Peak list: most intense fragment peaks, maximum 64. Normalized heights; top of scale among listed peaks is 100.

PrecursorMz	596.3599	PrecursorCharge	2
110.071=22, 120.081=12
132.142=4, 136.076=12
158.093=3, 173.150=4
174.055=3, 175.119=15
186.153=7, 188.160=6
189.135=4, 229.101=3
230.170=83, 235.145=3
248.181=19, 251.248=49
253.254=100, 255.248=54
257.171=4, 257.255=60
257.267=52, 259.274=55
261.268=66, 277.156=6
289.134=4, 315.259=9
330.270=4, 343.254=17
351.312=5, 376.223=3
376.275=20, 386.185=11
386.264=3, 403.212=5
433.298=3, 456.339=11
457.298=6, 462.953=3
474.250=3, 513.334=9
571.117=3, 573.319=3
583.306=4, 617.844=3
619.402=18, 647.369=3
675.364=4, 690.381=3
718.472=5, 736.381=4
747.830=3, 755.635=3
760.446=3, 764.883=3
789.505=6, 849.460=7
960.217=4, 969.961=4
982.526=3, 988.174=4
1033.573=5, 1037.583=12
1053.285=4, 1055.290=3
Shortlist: {"[TMT6plex]-IIYVAPMR": "high, 99%"}
Molecular formula: C53[13C]4H95N12[15N]O12S; Calculated monoisotopic mass: 1190.7048 Da; Bonds covered: 6 of 7; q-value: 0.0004; Source protein: U5 small nuclear ribonucleoprotein 200 kDa helicase (MGAL_10B073814, A0A8B6CVL6); Location: 539-546; Protein's organism: Mytilus galloprovincialis; Measured neutral mass: 1190.705 Da
Peak labels:
* 136.076 = imm(Y)
* 158.093 = y1-NH3
* 175.119 = y1
* 230.170 = whole tag
* 289.134 = y2-NH3
* 315.259 = a1
* 343.254 = b1
* 386.185 = y3-NH3
* 403.212 = y3
* 456.339 = b2
* 474.250 = y4
* 573.319 = y5
* 619.402 = b3
* 718.472 = b4
* 736.381 = y6
* 789.505 = b5
* 849.460 = y7

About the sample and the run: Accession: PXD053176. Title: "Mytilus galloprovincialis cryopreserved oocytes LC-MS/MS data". Organism: Mytilus galloprovincialis. Experimental condition: material: oocytes; multiplexed conditions: seawater control, DMSO 1.5 M, ethylene glycol 1.5 M, each cryoprotectant with flash freezing or monitored slow freezing; fraction: 8. Enzyme: trypsin. Instrument for these spectra: LTQ Orbitrap Elite.